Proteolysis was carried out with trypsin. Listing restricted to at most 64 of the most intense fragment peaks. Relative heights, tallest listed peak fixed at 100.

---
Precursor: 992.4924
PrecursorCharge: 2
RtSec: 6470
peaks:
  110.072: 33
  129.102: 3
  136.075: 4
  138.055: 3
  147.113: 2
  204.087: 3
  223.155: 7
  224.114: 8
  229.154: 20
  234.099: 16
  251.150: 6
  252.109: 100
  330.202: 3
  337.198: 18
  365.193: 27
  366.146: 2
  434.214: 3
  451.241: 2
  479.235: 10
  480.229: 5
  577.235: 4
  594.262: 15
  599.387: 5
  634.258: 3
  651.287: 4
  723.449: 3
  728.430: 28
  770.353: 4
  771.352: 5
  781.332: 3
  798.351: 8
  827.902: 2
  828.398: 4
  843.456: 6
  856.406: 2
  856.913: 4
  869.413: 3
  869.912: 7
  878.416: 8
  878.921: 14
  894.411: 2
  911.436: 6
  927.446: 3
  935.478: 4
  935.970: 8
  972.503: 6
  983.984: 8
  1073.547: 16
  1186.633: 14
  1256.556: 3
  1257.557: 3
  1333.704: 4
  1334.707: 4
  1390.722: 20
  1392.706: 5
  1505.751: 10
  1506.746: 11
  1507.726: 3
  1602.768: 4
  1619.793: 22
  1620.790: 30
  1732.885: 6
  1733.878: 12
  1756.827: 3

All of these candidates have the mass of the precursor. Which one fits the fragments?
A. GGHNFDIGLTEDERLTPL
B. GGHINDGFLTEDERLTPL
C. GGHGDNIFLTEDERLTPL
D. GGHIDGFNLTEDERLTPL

B, peptide GGHINDGFLTEDERLTPL.

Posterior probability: 99%
Fragment ions: 229.154 is y2+, 330.202 is y3+, 599.387 is y5+, 728.430 is y6+, 843.456 is y7+, 972.503 is y8+, 1073.547 is y9+, 1186.633 is y10+, 1333.704 is y11+, 1390.722 is y12+, 1505.751 is y13+, 1619.793 is y14+, 1732.885 is y15+, 935.478 is y16++, 252.109 is b3+, 365.193 is b4+, 479.235 is b5+, 594.262 is b6+, 651.287 is b7+, 798.351 is b8+, 911.436 is b9+, 1256.556 is b12+, 771.352 is b14++, 827.902 is b15++, 878.416 is b16++, 1602.768 is y14-NH3+, 234.099 is b3-H2O+, 577.235 is b6-NH3+, 634.258 is b7-NH3+, 781.332 is b8-NH3+, 894.411 is b9-NH3+, 869.413 is b16-H2O++, 869.912 is b16-NH3++, 224.114 is a3+, 337.198 is a4+, 451.241 is a5+, 770.353 is a8+, 983.984 is prec-NH3++, 223.155 is internal HI-CO, 251.150 is internal HI, 110.072 is imm H, 828.398 is b15++ isotope, 878.921 is b16++ isotope, 1257.557 is b12+ isotope, 1334.707 is y11+ isotope, 1506.746 is y13+ isotope, 1620.790 is y14+ isotope, 1733.878 is y15+ isotope